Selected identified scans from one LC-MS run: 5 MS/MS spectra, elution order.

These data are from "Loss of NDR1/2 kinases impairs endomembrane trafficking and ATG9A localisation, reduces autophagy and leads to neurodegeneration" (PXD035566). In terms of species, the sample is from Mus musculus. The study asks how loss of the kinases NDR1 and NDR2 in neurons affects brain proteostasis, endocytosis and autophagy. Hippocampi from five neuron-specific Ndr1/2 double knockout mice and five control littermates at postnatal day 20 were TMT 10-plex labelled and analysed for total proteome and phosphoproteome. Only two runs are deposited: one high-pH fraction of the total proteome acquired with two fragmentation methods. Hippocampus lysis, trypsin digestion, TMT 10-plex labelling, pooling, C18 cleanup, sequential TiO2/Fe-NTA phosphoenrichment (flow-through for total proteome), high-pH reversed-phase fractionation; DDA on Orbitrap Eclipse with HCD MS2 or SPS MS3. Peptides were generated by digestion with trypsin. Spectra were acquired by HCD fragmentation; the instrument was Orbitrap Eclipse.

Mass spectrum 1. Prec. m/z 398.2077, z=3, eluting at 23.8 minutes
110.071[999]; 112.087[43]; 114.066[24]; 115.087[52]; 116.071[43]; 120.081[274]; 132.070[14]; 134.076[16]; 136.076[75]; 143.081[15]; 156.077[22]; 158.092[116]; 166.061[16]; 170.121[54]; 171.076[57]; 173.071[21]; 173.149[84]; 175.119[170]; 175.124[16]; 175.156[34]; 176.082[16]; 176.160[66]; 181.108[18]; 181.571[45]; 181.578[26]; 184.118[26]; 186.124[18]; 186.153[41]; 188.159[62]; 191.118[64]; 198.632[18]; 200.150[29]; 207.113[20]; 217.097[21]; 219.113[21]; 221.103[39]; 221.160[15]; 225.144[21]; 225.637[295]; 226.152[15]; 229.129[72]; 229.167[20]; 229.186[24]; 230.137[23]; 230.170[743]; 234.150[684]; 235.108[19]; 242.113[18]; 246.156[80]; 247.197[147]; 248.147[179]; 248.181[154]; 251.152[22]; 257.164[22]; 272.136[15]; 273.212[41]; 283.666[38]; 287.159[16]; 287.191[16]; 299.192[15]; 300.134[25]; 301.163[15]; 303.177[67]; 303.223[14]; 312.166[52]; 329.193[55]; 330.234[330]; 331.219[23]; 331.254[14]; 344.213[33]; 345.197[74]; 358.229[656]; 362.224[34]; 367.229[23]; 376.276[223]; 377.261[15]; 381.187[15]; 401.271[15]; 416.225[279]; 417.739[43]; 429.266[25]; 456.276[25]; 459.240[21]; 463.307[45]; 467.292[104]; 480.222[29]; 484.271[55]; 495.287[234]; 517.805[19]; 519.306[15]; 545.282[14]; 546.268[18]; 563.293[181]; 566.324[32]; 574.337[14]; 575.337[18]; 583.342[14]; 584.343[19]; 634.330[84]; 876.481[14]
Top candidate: (+229.16)-QHAFSM(+15.99)AR
Chance of being right: 95%
Calculated monoisotopic mass: 1191.6022 Da; Mass error: -0.8 ppm; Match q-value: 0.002
Explained peaks:
Imm-H	110.071
Imm-R-NH3	112.087
Imm-F	120.081
y1-NH3	158.092
y1	175.119
y2-NH3	229.129
tag ion	230.170
y2	246.156
b2²⁺	248.147
b3²⁺	283.666
y3-CH4SO	329.193
a1	330.234
b1	358.229
y4-CH4SO	416.225
a2	467.292
y4	480.222
b2	495.287
y5-CH4SO	563.293
b3	566.324
y6-CH4SO	634.330

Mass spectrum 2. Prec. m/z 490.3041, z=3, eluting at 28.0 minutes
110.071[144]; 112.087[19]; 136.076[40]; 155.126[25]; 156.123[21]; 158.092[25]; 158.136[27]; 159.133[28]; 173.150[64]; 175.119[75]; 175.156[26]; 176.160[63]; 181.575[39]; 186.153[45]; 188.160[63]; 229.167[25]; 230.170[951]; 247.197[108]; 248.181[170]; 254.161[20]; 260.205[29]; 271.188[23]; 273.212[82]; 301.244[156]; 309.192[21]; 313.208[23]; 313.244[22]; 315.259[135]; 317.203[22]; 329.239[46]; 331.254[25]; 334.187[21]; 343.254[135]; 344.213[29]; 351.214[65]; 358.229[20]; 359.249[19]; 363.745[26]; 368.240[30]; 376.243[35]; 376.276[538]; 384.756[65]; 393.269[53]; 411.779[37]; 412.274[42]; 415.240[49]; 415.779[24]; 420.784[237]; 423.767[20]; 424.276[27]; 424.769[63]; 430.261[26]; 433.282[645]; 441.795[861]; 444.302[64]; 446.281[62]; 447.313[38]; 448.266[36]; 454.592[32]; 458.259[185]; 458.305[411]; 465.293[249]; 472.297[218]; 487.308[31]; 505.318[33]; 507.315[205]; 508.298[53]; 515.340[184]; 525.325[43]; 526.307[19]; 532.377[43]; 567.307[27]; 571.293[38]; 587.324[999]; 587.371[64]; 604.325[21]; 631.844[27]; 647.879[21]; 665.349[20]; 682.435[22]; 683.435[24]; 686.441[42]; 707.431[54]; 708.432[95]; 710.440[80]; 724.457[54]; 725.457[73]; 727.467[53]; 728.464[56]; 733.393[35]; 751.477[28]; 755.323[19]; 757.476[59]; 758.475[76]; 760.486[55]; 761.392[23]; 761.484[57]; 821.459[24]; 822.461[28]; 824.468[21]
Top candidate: (+229.16)-IEDPPRRK(+229.16)
Chance of being right: 98%
Calculated monoisotopic mass: 1467.8927 Da; Mass error: -1.5 ppm; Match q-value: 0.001
Explained peaks:
Imm-R-NH3	112.087
tag ion	230.170
a1	315.259
b1	343.254
int PPR	351.214
y1-NH3	359.249
y1	376.276
y4-NH3²⁺	384.756
y4²⁺	393.269
y5-NH3²⁺	433.282
y5²⁺	441.795
a2	444.302
b2	472.297
int PPRR	507.315
y2	532.377
b3	587.324

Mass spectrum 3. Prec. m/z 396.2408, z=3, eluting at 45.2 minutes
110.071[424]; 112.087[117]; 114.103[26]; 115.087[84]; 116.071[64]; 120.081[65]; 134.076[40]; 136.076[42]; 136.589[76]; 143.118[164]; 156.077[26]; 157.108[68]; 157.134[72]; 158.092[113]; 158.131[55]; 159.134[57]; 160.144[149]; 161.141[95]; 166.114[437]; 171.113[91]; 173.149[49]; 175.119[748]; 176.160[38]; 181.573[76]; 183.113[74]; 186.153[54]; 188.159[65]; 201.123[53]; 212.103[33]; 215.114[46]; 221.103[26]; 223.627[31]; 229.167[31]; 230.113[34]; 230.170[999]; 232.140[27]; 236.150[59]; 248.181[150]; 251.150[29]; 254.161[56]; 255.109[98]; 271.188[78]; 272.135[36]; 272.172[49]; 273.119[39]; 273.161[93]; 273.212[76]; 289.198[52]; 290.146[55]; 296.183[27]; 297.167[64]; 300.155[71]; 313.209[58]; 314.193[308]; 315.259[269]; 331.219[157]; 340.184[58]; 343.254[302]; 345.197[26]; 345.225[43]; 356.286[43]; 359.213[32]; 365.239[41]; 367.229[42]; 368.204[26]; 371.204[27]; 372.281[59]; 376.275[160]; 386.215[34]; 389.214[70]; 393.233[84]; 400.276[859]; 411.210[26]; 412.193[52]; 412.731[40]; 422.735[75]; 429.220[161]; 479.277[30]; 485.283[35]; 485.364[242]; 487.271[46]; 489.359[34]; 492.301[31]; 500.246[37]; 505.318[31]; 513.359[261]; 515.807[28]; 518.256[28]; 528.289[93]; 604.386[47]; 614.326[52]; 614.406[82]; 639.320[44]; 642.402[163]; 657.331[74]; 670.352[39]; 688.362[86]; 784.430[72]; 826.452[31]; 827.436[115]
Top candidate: (+229.16)-IGLEVDRR
Chance of being right: 99%
Calculated monoisotopic mass: 1185.7033 Da; Mass error: -2.3 ppm; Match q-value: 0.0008
Explained peaks:
Imm-R-NH3	112.087
int GL-CO	143.118
y1-H2O	157.108
y1-NH3	158.092
y2²⁺	166.114
int GL	171.113
y1	175.119
y3-NH3²⁺	215.114
y3²⁺	223.627
tag ion	230.170
int DR	272.135
y4²⁺	273.161
int GLE	300.155
y2-H2O	313.209
y2-NH3	314.193
a1	315.259
y2	331.219
b1	343.254
int VDR	371.204
a2	372.281
b2	400.276
y7²⁺	422.735
y3-NH3	429.220
a3	485.364
int EVDR	500.246
b3	513.359
y4-NH3	528.289
a4	614.406
b4	642.402
y5-NH3	657.331
y7-H2O	826.452
y7-NH3	827.436

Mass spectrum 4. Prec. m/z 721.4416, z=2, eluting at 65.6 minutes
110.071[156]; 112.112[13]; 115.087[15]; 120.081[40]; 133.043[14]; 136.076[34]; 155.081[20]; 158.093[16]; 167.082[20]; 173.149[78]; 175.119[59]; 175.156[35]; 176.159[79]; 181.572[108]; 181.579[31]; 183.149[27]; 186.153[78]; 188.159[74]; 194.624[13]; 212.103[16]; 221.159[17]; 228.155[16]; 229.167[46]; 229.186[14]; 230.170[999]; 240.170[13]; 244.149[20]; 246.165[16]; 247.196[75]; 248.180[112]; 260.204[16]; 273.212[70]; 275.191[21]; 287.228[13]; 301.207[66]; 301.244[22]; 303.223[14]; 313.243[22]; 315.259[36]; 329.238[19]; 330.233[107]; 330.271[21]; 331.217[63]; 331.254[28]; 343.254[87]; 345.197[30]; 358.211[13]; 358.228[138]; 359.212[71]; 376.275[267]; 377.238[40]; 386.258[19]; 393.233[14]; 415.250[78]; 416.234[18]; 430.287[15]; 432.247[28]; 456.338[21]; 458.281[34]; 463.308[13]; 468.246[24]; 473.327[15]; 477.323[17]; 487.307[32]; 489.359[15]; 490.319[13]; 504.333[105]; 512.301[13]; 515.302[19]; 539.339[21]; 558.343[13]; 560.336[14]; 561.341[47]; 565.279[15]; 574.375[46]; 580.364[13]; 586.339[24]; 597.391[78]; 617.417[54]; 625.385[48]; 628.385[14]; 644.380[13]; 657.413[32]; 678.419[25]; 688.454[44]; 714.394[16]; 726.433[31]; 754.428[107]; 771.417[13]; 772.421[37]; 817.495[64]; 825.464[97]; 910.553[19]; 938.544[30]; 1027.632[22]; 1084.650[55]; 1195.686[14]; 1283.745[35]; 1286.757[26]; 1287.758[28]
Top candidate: (+229.16)-QGPIEAIQK(+229.16)
Chance of being right: 99%
Calculated monoisotopic mass: 1440.8706 Da; Mass error: -1.4 ppm; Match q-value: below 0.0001
Explained peaks:
tag ion	230.170
a1	330.233
b1	358.228
y1	376.275
b2	415.250
y2-NH3	487.307
y2	504.333
b3	512.301
a4	597.391
y3	617.417
b4	625.385
y4	688.454
a5	726.433
b5	754.428
y5	817.495
b6	825.464
a7	910.553
b7	938.544
y7	1027.632
y8	1084.650

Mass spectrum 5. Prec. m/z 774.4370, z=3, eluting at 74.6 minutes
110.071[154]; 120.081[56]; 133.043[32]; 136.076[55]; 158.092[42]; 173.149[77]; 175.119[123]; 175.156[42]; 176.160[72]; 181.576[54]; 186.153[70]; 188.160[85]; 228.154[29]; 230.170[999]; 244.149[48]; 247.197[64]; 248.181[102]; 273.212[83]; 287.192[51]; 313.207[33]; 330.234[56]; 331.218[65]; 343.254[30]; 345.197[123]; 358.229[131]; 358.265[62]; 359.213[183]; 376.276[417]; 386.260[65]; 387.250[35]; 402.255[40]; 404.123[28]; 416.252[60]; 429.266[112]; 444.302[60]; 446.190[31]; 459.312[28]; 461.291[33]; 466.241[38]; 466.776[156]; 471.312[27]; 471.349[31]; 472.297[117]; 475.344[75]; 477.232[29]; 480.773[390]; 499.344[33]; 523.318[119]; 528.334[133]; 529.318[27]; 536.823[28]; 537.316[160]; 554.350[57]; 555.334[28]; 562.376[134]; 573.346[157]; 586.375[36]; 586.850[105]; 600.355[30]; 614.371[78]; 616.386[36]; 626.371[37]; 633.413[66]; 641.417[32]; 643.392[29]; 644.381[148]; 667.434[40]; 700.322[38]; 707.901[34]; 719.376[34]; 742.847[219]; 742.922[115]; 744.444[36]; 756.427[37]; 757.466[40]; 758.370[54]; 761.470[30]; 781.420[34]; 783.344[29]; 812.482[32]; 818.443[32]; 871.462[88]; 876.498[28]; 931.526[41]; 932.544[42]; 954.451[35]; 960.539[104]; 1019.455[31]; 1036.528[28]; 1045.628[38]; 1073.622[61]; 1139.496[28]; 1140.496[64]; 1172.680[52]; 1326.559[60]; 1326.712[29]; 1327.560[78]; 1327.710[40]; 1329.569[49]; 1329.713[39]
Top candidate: (+229.16)-DK(+229.16)EEIVIC(+57.02)DQASVK(+229.16)
Chance of being right: 99%
Calculated monoisotopic mass: 2320.2917 Da; Mass error: -1.1 ppm; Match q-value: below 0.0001
Explained peaks:
Imm-C(cam)	133.043
tag ion	230.170
b1	345.197
y1-H2O	358.265
y1	376.276
int C(+57.02)DQ	404.123
b3²⁺	416.252
y2	475.344
b4²⁺	480.773
b5²⁺	537.316
y3	562.376
b6²⁺	586.850
y4-NH3	616.386
y4	633.413
b7²⁺	643.392
y5-NH3	744.444
y5	761.470
b11-H2O²⁺	871.462
y6	876.498
a4	932.544
b4	960.539
y7	1036.528
a5	1045.628
b5	1073.622